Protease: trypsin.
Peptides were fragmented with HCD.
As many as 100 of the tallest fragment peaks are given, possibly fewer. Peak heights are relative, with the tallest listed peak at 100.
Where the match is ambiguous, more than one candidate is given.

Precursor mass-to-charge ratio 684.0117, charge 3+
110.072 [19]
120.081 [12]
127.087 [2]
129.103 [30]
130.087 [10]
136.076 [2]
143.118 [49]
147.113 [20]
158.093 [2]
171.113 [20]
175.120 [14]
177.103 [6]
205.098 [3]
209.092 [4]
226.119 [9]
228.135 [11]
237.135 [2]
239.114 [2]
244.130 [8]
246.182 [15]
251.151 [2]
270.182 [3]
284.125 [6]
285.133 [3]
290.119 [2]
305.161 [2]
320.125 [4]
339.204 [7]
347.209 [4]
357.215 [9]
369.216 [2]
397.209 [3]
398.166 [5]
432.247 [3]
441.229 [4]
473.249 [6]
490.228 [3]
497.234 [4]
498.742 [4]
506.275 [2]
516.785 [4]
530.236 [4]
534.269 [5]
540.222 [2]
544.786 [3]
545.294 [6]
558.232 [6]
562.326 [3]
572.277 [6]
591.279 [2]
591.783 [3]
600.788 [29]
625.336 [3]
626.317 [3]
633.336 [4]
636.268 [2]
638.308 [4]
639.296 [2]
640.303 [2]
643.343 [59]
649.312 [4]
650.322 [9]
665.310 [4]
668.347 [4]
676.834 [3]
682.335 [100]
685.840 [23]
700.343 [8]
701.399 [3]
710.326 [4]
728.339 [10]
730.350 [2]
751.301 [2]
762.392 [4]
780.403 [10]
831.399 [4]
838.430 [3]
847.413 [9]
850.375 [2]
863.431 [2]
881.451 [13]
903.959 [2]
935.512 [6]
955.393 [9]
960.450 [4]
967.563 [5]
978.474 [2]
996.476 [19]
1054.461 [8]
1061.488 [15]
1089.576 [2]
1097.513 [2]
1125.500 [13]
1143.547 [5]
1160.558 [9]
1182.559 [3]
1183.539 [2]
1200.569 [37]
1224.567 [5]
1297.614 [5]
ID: DKLPADIHVTETQEPNSR [likely, 70%]; DKLPADLHVTETQEPNSR [unlikely, 30%]
Mass alone cannot separate the I and L versions.
Interpreted peaks (best match): 175.120 y1; 473.249 y4; 730.350 y6; 831.399 y7; 960.450 y8; 1061.488 y9; 1160.558 y10; 1297.614 y11; 649.312 y11^2+; 847.413 y15^2+; 903.959 y16^2+; 244.130 b2; 357.215 b3; 158.093 y1-17; 640.303 y11-18^2+; 226.119 b2-18; 339.204 b3-18; 110.072 Imm-H